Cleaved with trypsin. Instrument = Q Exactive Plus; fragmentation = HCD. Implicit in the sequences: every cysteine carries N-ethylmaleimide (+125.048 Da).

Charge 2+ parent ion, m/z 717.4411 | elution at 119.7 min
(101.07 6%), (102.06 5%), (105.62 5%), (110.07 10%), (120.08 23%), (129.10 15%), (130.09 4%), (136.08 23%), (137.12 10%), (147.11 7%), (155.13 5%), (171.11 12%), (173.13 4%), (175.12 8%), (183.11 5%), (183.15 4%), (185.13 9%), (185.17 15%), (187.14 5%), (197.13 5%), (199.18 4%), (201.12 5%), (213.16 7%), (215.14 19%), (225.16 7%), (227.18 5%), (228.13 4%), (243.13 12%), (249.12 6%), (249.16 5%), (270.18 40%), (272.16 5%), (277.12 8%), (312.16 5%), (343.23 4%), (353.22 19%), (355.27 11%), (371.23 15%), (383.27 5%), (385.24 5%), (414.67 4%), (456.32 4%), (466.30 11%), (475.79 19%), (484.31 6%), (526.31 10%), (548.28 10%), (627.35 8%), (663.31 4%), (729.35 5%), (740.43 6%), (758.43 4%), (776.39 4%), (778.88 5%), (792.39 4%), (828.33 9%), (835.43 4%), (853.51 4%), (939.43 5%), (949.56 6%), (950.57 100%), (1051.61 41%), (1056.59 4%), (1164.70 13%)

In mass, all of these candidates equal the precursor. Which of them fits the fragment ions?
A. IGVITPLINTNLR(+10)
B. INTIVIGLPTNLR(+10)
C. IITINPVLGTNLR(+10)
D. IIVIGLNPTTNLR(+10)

Answer: A

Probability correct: 0.99
Ion assignments: {"185.13": "y1", "627.35": "y5", "740.43": "y6", "853.51": "y7", "950.57": "y8", "475.79": "y8++", "1051.61": "y9", "526.31": "y9++", "1164.70": "y10", "171.11": "b2", "270.18": "b3", "383.27": "b4", "484.31": "b5", "466.30": "b5-H2O", "355.27": "a4", "456.32": "a5", "185.17": "int. VI-CO", "187.14": "int. IT-CO", "197.13": "int. IT-H2O", "199.18": "int. LI-CO", "213.16": "int. VI", "215.14": "int. IT", "227.18": "int. LI", "228.13": "int. IN", "371.23": "int. GVIT"}